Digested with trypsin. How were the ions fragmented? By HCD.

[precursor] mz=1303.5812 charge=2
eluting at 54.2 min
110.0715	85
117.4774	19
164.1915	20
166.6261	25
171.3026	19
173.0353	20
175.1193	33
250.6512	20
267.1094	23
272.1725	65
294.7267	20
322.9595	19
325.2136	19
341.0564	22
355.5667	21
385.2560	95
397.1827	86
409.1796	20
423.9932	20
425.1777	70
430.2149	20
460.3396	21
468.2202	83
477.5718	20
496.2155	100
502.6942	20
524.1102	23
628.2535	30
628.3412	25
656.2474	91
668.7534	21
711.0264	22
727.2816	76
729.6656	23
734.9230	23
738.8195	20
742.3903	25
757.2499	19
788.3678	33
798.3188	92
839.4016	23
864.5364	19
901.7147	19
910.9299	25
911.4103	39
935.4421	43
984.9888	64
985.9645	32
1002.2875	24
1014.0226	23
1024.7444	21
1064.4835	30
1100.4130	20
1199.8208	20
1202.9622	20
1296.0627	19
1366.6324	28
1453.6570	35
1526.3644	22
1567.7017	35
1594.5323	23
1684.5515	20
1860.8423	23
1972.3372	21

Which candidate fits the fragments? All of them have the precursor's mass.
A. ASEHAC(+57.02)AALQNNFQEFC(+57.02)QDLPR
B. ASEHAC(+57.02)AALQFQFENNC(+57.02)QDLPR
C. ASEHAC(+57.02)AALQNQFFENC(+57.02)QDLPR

A: ASEHAC(+57.02)AALQNNFQEFC(+57.02)QDLPR. b and y ions matched in the spectrum: 15 for A, 12 for B and 13 for C.

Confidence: 99%
What each peak is:
y(1)	175.1193
y(2)	272.1725
y(3)	385.2560
y(5)	628.3412
y(6)	788.3678
y(7)	935.4421
y(8)	1064.4835
y(11)	1453.6570
y(12)	1567.7017
b(4)	425.1777
b(5)	496.2155
b(6)	656.2474
b(7)	727.2816
b(8)	798.3188
b(9)	911.4103
a(4)	397.1827
a(5)	468.2202
a(6)	628.2535
int. EH	267.1094
immonium H	110.0715